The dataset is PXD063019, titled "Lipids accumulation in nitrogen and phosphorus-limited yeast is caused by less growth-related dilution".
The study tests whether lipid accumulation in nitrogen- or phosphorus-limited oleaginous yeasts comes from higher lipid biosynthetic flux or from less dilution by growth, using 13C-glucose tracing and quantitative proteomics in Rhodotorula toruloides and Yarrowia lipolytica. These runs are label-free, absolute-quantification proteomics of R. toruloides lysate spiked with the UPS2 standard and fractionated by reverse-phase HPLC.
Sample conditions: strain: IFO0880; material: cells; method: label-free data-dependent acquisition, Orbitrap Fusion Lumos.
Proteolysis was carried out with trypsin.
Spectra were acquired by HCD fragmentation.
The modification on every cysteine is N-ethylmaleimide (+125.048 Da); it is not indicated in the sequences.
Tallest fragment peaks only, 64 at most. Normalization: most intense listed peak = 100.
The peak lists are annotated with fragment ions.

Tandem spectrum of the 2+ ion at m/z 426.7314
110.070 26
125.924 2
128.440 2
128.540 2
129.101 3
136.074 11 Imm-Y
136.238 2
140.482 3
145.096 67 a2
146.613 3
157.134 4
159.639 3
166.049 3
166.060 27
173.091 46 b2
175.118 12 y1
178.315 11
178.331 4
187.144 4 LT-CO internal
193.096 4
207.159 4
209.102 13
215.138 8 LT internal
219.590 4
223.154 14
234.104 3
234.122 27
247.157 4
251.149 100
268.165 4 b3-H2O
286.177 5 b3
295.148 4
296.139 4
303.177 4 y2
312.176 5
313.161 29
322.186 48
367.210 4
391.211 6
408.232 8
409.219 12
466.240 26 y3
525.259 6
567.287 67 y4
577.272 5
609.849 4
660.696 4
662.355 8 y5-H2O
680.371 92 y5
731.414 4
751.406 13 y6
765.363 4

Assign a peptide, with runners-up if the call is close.
TALTYQR
How sure: 0.99

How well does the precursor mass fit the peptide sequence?
The calculated m/z equals 426.7323; accordingly, the error equals -2.2 ppm.

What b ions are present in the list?
b2 and b3.

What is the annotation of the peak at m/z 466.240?
Ion y3 is the peak at m/z 466.240: the last 3 residues (YQR), charge 1+.

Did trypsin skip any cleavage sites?
Missed cleavages: none.